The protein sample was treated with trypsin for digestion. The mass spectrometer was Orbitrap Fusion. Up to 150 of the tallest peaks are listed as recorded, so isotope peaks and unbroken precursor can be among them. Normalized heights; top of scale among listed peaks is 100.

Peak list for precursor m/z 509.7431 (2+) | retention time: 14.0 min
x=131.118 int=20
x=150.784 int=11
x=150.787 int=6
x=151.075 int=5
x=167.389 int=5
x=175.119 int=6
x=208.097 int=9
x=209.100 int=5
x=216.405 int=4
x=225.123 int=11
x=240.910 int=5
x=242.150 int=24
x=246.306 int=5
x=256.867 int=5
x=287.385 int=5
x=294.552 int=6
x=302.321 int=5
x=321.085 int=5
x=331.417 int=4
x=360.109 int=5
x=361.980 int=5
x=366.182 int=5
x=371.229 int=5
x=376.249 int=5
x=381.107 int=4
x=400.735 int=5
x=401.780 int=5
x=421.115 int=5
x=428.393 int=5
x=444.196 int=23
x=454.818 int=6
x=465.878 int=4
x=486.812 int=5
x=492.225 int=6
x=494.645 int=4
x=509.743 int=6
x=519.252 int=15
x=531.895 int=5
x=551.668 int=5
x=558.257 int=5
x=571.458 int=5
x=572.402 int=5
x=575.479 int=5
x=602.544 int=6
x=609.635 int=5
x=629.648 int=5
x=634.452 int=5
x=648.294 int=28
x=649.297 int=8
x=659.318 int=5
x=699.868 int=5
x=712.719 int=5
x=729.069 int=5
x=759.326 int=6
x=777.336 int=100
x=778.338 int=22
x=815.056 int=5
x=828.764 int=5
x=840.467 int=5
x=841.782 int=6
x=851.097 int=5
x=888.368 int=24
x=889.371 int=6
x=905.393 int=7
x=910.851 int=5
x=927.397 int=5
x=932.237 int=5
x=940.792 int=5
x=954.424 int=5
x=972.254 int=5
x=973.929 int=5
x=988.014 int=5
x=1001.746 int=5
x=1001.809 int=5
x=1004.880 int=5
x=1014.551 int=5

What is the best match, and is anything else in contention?
LQEETNER (high, 99%)

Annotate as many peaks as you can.
  777.336 y6
  648.294 y5
  242.150 b2
  888.368 y7-17
  444.196 y7-18(2+)
  778.338 y6 isotope
  519.252 y4
  225.123 b2-17
  649.297 y5 isotope
  905.393 y7
  889.371 y7-17 isotope
  759.326 y6-18
  175.119 y1
  509.743 p(2+)